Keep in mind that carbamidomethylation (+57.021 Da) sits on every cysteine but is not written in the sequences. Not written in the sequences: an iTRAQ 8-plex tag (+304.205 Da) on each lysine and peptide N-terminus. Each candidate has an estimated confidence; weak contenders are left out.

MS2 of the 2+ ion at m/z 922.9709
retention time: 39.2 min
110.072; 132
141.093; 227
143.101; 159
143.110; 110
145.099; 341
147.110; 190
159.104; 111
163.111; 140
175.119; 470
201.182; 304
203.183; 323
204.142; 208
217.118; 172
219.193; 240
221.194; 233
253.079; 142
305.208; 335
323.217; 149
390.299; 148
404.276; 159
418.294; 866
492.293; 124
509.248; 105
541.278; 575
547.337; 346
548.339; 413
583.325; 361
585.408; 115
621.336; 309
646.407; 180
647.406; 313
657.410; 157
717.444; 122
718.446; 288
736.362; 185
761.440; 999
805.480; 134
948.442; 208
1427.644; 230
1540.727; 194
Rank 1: ITSQYPDDEAFVR
Confidence: 98%
Mods: only the fixed ones | Theoretical neutral mass: 1843.9259 Da | Precursor error: +0.7 ppm | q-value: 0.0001 | Termini: one end was not made by the enzyme
Fragment annotation: 418.29 [b1], 175.12 [y1], 621.34 [y5], 1427.64 [y12], 948.44 [y8], 736.36 [y6], 390.30 [a1], 492.29 [y4]

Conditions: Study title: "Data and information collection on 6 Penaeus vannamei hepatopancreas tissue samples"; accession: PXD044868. Sample: Penaeus vannamei. The sample: material: hepatopancreas; treatment: white spot syndrome virus infection; time: 12 h post infection. The peptides come from proteins digested with trypsin. Source instrument: Q Exactive HF.